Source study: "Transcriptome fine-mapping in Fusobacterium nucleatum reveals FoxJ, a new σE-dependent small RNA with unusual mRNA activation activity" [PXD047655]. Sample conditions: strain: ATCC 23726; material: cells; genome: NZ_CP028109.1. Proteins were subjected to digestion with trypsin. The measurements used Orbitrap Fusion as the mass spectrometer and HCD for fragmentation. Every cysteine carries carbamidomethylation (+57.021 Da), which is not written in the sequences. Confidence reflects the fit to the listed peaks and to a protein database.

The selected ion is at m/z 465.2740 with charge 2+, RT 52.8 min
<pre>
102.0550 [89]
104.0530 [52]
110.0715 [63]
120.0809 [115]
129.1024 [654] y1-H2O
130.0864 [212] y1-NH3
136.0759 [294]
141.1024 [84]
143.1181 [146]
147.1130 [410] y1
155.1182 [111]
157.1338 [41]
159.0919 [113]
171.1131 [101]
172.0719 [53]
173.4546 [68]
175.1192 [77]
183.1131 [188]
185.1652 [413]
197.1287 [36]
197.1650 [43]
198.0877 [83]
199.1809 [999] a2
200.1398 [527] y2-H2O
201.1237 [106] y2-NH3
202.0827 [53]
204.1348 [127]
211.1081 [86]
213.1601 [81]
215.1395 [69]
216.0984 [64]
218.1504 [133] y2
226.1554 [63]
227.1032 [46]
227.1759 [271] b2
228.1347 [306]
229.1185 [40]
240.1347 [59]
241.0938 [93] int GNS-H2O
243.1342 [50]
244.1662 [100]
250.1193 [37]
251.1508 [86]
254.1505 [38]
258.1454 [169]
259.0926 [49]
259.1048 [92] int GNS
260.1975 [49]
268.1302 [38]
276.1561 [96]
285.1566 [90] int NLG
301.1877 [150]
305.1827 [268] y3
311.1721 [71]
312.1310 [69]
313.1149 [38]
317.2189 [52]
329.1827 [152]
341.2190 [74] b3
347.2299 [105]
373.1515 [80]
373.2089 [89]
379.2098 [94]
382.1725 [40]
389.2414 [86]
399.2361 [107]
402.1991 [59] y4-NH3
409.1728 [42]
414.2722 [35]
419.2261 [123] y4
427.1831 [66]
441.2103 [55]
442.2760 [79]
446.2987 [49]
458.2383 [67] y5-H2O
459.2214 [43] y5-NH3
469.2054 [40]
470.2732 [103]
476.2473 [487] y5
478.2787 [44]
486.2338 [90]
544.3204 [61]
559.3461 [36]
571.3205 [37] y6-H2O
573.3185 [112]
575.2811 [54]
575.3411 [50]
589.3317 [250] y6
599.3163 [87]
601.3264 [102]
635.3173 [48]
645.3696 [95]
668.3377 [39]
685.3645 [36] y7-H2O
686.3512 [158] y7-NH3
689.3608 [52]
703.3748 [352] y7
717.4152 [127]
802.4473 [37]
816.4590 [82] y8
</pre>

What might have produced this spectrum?
  LLNLGNSAK - 99%

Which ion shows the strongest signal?
m/z 199.1809 represents a2, namely the first 2 residues (LL), charge 1+, minus CO.